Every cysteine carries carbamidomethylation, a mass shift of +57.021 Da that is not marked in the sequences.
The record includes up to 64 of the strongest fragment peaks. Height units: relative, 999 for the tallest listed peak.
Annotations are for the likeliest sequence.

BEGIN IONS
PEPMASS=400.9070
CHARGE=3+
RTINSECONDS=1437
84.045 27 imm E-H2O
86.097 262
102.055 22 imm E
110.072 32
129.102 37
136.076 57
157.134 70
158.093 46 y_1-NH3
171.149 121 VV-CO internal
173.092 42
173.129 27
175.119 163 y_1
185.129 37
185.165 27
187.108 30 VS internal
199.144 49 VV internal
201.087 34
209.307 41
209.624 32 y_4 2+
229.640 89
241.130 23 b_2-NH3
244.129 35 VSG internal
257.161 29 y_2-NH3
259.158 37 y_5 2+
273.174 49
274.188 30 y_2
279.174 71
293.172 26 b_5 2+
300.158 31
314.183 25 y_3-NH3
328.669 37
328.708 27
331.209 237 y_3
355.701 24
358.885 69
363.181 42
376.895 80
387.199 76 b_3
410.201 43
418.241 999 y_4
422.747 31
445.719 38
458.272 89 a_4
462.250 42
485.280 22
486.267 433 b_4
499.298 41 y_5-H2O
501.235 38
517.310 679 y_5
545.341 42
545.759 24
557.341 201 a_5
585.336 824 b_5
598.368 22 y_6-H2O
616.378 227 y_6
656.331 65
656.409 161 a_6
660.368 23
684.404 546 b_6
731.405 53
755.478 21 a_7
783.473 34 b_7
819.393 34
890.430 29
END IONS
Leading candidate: TREVVVVSGVR (0.99)
Mods: none; Formula: C51H93N17O16; Matched intensity: 76%; Protein match: Beta-ketothiolase BktB (bktB, Q0KBP1); Location: 2-12; Taxon: Cupriavidus necator; Neutral mass: 1199.699 Da; Residues the ladder does not order: T1-E3
Probably mixed in: LAEAYGHVGMR (3+), giving b_2 185.129, y_3 363.181, y_4 462.250, y_6 656.331, y_7 819.393, y_8 890.430

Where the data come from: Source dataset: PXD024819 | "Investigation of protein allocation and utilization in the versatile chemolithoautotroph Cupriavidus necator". Material from Cupriavidus necator H16 was analysed. Conditions of this sample: strain: H16 (DSM 428); genome: GCA_000009285.2; material: whole cells; setting: chemostat steady state; medium: minimal medium, ammonium limitation (fructose carbon source); dilution rate: 0.20 per hour. Proteins were proteolysed with trypsin. Mass spectrometer: Q Exactive HF. Fragmentation method: HCD.